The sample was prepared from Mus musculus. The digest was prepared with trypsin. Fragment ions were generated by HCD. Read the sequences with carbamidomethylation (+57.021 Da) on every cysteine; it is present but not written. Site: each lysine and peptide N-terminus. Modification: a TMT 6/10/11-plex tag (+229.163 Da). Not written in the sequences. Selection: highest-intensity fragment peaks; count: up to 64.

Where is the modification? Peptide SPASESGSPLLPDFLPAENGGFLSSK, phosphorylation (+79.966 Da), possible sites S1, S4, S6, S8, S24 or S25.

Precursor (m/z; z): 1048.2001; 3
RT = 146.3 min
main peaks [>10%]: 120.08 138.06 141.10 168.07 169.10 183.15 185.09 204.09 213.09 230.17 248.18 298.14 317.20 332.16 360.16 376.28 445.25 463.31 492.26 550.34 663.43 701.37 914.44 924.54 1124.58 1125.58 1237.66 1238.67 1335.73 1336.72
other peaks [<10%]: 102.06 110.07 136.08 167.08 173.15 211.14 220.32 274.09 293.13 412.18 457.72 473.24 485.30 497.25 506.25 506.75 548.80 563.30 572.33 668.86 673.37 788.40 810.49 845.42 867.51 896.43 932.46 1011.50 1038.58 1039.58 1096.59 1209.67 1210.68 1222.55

The site turns out to be S8: SPASESGS[+79.9663]PLLPDFLPAENGGFLSSK. With the modification on S8 there is a fit to b6 at 788.40 and b7 at 845.42; with it on S6 there is not. The site that agrees with b4 at 572.33, b5 at 701.37 and b6 at 788.40 is S8 and not S4. Looking at b1 at 317.20, b3 at 485.30 and b5 at 701.37, the match is with S8, not with S1.

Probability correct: 99%
Assignments: 102.06 is immonium E | 120.08 is immonium F | 230.17 is cleaved tag | 298.14 is internal-PAE | 317.20 is b1 | 360.16 is internal-PDF | 376.28 is y1 | 412.18 is internal-PAEN | 463.31 is y2 | 473.24 is internal-LPDF | 485.30 is b3 | 550.34 is y3 | 572.33 is b4 | 663.43 is y4 | 673.37 is a5 | 701.37 is b5 | 788.40 is b6 | 810.49 is y5 | 845.42 is b7 | 867.51 is y6 | 914.44 is b8-H3PO4 | 924.54 is y7 | 1011.50 is b9-H3PO4 | 1038.58 is y8 | 1039.58 is y8 iso1 | 1124.58 is b10-H3PO4 | 1125.58 is b10-H3PO4 iso1 | 1222.55 is b10 | 1237.66 is b11-H3PO4 | 1238.67 is y10 | 1335.73 is y11